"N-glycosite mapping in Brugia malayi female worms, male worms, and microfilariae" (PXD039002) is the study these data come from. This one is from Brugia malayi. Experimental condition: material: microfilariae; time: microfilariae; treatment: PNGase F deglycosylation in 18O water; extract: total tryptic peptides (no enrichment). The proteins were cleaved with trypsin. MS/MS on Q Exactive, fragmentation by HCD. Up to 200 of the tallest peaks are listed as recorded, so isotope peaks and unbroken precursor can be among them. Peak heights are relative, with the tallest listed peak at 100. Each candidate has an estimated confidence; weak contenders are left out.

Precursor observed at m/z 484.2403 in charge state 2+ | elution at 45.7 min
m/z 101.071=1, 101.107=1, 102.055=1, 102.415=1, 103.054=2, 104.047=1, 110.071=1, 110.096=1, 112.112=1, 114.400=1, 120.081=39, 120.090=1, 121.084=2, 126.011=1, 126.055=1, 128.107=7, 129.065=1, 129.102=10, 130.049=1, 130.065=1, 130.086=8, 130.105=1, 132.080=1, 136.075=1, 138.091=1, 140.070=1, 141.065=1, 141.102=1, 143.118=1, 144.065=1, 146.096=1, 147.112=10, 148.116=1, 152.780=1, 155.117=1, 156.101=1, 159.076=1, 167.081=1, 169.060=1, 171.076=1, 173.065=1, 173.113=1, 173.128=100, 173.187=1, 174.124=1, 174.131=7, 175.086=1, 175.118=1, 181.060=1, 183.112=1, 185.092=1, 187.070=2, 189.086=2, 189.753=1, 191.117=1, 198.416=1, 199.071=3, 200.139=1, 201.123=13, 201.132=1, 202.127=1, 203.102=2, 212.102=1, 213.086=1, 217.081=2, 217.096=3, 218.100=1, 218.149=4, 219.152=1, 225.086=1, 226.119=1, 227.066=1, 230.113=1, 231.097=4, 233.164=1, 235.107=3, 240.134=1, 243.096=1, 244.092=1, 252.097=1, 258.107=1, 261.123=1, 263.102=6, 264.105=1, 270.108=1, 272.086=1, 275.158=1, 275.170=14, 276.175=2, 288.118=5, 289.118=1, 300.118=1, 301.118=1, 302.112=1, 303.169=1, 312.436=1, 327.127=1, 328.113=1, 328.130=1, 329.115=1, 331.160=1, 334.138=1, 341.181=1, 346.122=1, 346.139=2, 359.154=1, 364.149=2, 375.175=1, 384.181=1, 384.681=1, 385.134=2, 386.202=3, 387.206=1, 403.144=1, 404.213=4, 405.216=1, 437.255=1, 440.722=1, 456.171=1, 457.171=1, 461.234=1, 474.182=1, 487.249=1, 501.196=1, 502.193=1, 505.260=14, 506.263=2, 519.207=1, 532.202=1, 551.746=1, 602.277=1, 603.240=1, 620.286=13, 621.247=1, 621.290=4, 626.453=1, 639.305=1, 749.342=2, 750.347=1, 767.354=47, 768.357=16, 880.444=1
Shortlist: {"SLFDTEGAK": "99%"}
Molecular formula: C42H66N10O16 | Calculated monoisotopic mass: 966.4658 Da | Explained intensity: 87% | Backbone bonds with an ion: 8 of 8 | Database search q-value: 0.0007 | Protein match: Phosphoglycerate kinase (bma-pgk-1, A0A0H5S3P5) | Residues whose order the peaks leave open: none
Marked peaks:
mz,ion
101.071,int. GA-CO
101.107,immonium K
102.055,immonium E
120.081,immonium F
121.084,immonium F isotope
129.065,int. GA
129.102,y1-H2O+
130.086,y1-NH3+
147.112,y1+
148.116,y1+ isotope
159.076,int. EG-CO
169.060,int. EG-H2O
173.128,a2+
174.131,a2+ isotope
183.112,b2-H2O+
187.070,int. EG
189.086,int. DT-CO
199.071,int. DT-H2O
200.139,y2-H2O+
201.123,b2+
202.127,b2+ isotope
203.102,int. TE-CO
213.086,int. TE-H2O
217.081,int. DT
218.149,y2+
219.152,y2+ isotope
231.097,int. TE
235.107,int. FD-CO
258.107,int. EGA
263.102,int. FD
264.105,int. FD isotope
270.108,int. TEG-H2O
275.170,y3+
276.175,y3+ isotope
288.118,int. TEG
289.118,int. TEG isotope
328.113,int. DTE-H2O
329.115,int. DTE-H2O isotope
346.122,int. DTE
346.139,int. FDT-H2O
359.154,int. TEGA
364.149,int. FDT
375.175,y7-H2O++
384.181,y7++
384.681,y7++ isotope
386.202,y4-H2O+
387.206,y4-H2O+ isotope
403.144,int. DTEG
404.213,y4+
405.216,y4+ isotope
440.722,y8++
487.249,y5-H2O+
505.260,y5+
506.263,y5+ isotope
602.277,y6-H2O+
620.286,y6+
621.290,y6+ isotope
749.342,y7-H2O+
750.347,y7-H2O+ isotope
767.354,y7+
768.357,y7+ isotope
880.444,y8+